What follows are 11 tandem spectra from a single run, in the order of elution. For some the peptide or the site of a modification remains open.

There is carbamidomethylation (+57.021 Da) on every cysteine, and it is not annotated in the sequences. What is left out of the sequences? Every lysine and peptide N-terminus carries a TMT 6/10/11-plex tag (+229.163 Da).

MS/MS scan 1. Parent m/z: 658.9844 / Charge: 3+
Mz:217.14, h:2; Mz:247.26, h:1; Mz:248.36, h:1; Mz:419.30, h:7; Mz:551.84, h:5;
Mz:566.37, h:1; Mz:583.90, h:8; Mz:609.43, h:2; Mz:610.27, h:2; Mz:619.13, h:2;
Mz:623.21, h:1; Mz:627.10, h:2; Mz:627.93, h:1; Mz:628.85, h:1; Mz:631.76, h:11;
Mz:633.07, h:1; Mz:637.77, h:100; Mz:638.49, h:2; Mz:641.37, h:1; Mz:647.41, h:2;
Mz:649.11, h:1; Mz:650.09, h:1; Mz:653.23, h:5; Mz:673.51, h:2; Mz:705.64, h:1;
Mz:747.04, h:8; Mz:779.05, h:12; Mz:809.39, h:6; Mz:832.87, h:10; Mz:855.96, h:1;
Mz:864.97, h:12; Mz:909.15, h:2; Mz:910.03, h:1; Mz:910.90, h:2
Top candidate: unknown

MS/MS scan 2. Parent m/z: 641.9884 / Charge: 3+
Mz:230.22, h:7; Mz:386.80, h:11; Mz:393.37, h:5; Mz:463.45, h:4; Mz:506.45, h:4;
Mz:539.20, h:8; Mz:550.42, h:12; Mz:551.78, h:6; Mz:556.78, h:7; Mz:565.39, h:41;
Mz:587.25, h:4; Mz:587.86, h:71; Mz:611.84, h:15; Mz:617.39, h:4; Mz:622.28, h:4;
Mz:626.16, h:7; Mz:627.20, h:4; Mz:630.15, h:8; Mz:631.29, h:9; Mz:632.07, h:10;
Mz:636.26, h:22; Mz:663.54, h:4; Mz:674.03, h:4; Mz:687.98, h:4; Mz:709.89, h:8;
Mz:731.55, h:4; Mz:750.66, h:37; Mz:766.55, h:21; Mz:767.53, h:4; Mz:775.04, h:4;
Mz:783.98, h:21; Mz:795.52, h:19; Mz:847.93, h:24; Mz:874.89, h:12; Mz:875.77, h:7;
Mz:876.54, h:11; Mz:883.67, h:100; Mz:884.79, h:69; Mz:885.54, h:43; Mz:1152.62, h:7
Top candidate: unassigned

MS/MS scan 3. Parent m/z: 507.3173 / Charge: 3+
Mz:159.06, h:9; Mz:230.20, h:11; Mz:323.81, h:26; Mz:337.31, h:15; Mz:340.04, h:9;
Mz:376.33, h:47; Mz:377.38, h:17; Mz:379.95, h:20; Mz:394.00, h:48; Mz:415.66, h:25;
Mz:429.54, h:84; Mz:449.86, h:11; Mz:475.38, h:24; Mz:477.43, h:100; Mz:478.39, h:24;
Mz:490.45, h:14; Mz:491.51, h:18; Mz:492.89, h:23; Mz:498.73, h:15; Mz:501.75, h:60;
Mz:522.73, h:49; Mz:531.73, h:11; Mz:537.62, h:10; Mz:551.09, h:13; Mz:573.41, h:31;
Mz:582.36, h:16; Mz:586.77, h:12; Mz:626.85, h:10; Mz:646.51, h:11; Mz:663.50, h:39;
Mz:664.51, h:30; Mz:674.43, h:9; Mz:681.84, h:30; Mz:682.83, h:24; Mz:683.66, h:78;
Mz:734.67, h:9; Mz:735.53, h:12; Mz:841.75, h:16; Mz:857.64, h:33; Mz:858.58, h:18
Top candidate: RSISLAWTK
P(correct): 99%
Other possibilities: none found
Monoisotopic mass: 1518.9288 Da
Bond coverage: 5 of 8
What each peak is: 159.06 -> imm. W | 337.31 -> b4^2+ | 376.33 -> y1 | 377.38 -> y1 isotope | 394.00 -> b5^2+ | 429.54 -> b6^2+ | 477.43 -> y2 | 478.39 -> y2 isotope | 501.75 -> parent-H2O^3+ | 522.73 -> b7^2+ | 646.51 -> y3-NH3 | 663.50 -> y3 | 734.67 -> y4 | 857.64 -> b6 | 858.58 -> b6 isotope

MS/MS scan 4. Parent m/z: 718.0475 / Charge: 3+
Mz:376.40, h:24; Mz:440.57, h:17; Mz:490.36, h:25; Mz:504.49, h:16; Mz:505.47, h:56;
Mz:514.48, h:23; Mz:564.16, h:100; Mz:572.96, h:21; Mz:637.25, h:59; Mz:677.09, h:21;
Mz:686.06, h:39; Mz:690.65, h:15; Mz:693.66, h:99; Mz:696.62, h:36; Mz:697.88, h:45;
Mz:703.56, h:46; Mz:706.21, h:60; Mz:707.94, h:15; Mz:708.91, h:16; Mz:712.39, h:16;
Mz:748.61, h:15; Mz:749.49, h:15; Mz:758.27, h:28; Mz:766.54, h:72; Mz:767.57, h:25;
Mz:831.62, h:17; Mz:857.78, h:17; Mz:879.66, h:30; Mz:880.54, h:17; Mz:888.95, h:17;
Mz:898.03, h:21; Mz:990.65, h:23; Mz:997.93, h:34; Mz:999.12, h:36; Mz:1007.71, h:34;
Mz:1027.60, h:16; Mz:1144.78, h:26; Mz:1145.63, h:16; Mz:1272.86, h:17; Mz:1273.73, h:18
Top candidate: LEEAGGATSVQ(+0.98)IEM(+15.99)NK
P(correct): 65%
Other possibilities: LEEAGGATSVQIEM(+15.99)NK picked at isotope +1 (10%)
The extra dalton could be deamidation or an isotope peak.
What each peak is for the leading candidate: 376.40 -> y1 | 440.57 -> y5^2+ | 490.36 -> y2 | 514.48 -> b9-H2O^2+ | 564.16 -> b10-H2O^2+ | 572.96 -> b10^2+ | 637.25 -> y3 or b11^2+ | 748.61 -> y4-H2O | 749.49 -> y4-NH3 or b13-H2O^2+ | 766.54 -> y4 | 767.57 -> y4 isotope | 857.78 -> b7 | 879.66 -> y5 | 880.54 -> y5 isotope | 888.95 -> b15^2+ | 990.65 -> y6-H2O | 1027.60 -> b9-H2O | 1144.78 -> b10 | 1145.63 -> b10 isotope | 1273.73 -> b11

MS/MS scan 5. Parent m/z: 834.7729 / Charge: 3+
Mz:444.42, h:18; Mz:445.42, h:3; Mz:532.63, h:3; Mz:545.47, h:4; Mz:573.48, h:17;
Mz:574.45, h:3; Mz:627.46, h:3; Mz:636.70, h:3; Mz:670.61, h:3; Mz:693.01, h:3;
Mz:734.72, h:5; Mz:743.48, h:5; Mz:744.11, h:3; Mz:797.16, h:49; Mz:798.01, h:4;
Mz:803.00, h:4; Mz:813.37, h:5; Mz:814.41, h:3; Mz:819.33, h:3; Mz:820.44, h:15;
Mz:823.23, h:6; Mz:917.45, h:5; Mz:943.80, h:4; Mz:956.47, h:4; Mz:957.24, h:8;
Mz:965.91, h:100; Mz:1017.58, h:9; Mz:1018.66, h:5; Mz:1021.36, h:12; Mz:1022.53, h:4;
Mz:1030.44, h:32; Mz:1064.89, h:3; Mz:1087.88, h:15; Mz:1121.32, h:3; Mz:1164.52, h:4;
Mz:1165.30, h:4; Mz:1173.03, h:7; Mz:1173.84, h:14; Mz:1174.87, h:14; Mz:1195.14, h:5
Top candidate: not identified

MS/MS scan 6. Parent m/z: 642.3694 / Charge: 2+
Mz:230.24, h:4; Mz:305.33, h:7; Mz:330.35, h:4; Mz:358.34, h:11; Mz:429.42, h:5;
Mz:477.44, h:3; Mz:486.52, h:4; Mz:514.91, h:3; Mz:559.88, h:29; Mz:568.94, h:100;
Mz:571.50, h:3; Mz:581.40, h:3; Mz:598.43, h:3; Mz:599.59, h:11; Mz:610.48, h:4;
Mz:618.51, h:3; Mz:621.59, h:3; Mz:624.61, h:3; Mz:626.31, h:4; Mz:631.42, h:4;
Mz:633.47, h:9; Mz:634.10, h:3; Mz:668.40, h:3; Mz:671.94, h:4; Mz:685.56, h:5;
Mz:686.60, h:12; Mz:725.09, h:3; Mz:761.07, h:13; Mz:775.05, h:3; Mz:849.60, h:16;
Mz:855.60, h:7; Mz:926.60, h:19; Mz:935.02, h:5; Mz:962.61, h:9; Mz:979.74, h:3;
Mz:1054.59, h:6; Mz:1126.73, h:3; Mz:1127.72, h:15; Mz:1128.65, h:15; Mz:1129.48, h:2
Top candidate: QAGLSYIRF
P(correct): 99%
Other possibilities: none found
Monoisotopic mass: 1282.7237 Da
Bond coverage: 8 of 8
What each peak is: 305.33 -> y2-NH3 | 330.35 -> a1 | 358.34 -> b1 | 429.42 -> b2 | 486.52 -> b3 | 559.88 -> b8^2+ | 571.50 -> a4 | 598.43 -> y4 | 599.59 -> b4 | 633.47 -> parent-H2O^2+ | 685.56 -> y5 | 686.60 -> b5 | 849.60 -> b6 | 855.60 -> y7 | 926.60 -> y8 | 962.61 -> b7

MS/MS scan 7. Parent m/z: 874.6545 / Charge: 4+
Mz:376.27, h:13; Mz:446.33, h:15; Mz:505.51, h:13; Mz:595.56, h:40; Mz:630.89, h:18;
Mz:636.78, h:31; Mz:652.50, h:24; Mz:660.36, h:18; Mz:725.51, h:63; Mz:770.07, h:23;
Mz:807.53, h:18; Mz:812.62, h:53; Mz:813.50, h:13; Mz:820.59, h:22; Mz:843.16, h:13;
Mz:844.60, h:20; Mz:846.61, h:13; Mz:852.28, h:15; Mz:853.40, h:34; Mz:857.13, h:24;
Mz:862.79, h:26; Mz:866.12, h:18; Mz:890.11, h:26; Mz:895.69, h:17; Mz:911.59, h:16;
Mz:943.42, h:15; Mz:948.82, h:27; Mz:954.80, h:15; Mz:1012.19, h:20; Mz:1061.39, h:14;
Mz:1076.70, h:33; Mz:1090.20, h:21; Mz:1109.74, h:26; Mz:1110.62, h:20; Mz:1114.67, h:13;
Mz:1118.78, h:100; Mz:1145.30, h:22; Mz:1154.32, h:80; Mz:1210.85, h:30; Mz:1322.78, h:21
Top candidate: STELCAGQLAGGVDSCQGDSGGPLVCFEK, carrying a calcium ion in place of two protons (+37.947 Da) at an undetermined site
P(correct): 90%
Other possibilities: none found
What each peak is: 505.51 -> y2 | 595.56 -> b9^2+ | 652.50 -> y3 | 812.62 -> y4 | 813.50 -> y4 isotope | 820.59 -> b5 | 911.59 -> y5 | 1012.19 -> y16^2+ | 1076.70 -> b8 | 1090.20 -> y18^2+ | 1109.74 -> y19-H2O^2+ | 1118.78 -> y19^2+ | 1145.30 -> y20-H2O^2+ | 1154.32 -> y20^2+ | 1210.85 -> y21^2+ | 1322.78 -> y10

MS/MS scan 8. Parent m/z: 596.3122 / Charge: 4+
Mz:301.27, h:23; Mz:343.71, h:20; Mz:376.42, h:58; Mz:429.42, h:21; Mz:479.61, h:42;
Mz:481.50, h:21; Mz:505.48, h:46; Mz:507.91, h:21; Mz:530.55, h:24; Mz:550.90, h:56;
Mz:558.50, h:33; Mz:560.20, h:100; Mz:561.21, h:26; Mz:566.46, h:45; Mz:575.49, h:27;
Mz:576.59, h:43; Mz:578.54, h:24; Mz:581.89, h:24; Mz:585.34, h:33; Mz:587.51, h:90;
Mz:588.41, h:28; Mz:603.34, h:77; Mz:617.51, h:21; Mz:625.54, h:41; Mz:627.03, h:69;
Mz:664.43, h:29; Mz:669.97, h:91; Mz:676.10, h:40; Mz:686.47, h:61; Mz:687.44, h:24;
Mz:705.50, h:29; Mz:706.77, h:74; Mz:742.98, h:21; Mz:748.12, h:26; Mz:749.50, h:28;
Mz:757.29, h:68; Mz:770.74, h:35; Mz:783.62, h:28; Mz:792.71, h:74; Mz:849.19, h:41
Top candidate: AQEQLATALQNLEEAEK with a calcium ion in place of two protons (+37.947 Da) (unlocalised)
P(correct): 90%
Other possibilities: none found
What each peak is: 301.27 -> b1 | 376.42 -> y1 | 429.42 -> b2 | 505.48 -> y2 | 530.55 -> a3 | 558.50 -> b3 | 576.59 -> y3 | 578.54 -> b9^2+ | 686.47 -> b4 | 687.44 -> b4 isotope | 705.50 -> y4 | 706.77 -> y10^2+ | 748.12 -> y11-H2O^2+ | 757.29 -> y11^2+ | 783.62 -> y12-H2O^2+ | 792.71 -> y12^2+ | 849.19 -> y13^2+

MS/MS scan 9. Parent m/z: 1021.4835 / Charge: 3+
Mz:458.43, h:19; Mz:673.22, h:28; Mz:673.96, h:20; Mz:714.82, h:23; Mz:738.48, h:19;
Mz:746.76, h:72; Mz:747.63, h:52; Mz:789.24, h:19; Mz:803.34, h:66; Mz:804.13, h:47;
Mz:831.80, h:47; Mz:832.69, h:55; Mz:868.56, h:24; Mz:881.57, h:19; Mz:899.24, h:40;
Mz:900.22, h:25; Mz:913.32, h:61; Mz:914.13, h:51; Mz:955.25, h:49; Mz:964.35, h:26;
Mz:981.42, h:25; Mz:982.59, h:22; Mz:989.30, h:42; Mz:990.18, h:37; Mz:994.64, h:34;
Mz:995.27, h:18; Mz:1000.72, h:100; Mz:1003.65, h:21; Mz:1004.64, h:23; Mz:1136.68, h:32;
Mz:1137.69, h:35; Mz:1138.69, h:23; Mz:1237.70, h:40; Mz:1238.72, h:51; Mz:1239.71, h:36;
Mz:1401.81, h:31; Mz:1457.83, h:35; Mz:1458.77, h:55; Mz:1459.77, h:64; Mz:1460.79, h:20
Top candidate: LDWSHNFTN(+0.98)M(+15.99)LGYTDPQFTELMR
P(correct): 60%
Other possibilities: LDWSHN(+0.98)FTNM(+15.99)LGYTDPQFTELMR (20%)
The fragments leave the site open.
What each peak is for the leading candidate: 458.43 -> b2 | 803.34 -> b11^2+ | 831.80 -> b12^2+ | 868.56 -> b5 | 913.32 -> b13^2+ | 955.25 -> b14-H2O^2+ | 964.35 -> b14^2+ | 1003.65 -> y8-H2O | 1004.64 -> y8-NH3 | 1136.68 -> y9 | 1237.70 -> y10 | 1457.83 -> y12

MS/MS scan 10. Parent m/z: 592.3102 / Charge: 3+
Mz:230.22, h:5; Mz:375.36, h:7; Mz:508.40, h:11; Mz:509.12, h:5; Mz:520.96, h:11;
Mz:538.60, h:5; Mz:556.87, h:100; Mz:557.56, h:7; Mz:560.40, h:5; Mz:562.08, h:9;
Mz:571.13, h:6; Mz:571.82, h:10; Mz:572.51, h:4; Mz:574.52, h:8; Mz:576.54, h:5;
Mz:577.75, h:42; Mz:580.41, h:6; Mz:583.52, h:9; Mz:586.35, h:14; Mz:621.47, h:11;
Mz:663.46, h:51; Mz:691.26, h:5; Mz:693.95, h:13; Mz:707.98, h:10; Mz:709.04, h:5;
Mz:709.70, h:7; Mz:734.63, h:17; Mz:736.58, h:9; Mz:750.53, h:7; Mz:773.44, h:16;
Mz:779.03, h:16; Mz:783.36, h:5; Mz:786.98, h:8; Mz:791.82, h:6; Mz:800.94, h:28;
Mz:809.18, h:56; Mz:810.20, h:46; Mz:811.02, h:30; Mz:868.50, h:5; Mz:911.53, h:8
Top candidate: MLFLLGADGGCITR, carrying a sodium ion in place of a proton (+21.982 Da) at an undetermined site
P(correct): 40%
Other possibilities: none found
What each peak is: 556.87 -> b8^2+ | 576.54 -> b9-H2O^2+ | 577.75 -> y11^2+ | 621.47 -> b3 | 663.46 -> y6 | 693.95 -> b11^2+ | 707.98 -> y13^2+ | 734.63 -> b4 | 750.53 -> b12^2+ | 783.36 -> y7-NH3 | 800.94 -> b13^2+ | 911.53 -> y9-NH3

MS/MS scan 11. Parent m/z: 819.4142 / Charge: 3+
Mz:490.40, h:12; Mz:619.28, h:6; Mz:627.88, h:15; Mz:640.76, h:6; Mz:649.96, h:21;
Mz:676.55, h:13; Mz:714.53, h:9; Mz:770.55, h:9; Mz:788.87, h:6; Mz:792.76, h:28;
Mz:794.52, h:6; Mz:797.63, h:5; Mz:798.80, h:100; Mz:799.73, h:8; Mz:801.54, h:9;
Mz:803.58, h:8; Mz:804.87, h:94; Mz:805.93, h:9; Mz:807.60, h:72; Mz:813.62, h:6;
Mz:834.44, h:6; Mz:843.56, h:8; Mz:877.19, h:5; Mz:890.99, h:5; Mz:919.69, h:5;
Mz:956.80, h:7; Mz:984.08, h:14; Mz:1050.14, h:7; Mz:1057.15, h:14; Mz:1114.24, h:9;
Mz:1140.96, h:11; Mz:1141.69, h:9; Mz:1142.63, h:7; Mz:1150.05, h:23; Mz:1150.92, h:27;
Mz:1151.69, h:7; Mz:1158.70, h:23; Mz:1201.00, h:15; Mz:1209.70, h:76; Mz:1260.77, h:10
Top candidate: NLQEEISDLTEQLGEGGK and a calcium ion in place of two protons (+37.947 Da), position not fixed by the fragments
P(correct): 40%
Other possibilities: none found
What each peak is: 490.40 -> y3 | 649.96 -> y10^2+ | 676.55 -> y5 | 714.53 -> b4 | 770.55 -> b11^2+ | 807.60 -> y13^2+ | 813.62 -> parent-H2O^3+ | 834.44 -> b12^2+ | 843.56 -> b5 | 890.99 -> b13^2+ | 919.69 -> b14^2+ | 956.80 -> b6 | 984.08 -> b15^2+ | 1057.15 -> y17^2+ | 1141.69 -> b8-NH3 | 1142.63 -> b8-NH3 isotope | 1158.70 -> b8

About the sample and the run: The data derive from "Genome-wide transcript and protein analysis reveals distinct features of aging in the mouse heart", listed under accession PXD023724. The sample derives from Mus musculus. Cross-sectional aging study of hearts from genetically diverse Diversity Outbred mice at 6, 12 and 18 months of age, combining transcriptome and TMT proteome data to find age-related changes and genetic loci modulating them. Ten mice of mixed age and sex were labelled per TMT 10-plex batch, and each batch was fractionated. Whole hearts lysed in SDS buffer, reduced/alkylated, methanol/chloroform precipitated, Lys-C/trypsin digested, TMT 10-plex labelled, basic reversed-phase fractionated into 24 fractions, LC-MS/MS on Orbitrap Fusion. Sample details: strain: Diversity Outbred; material: heart; mixed in run: 10 mice of ages 6, 12 and 18 months, both sexes. Proteins were proteolysed with trypsin. MS instrument: Orbitrap Fusion | fragmentation: CID. The fragment scans are low resolution (about ±0.5 m/z).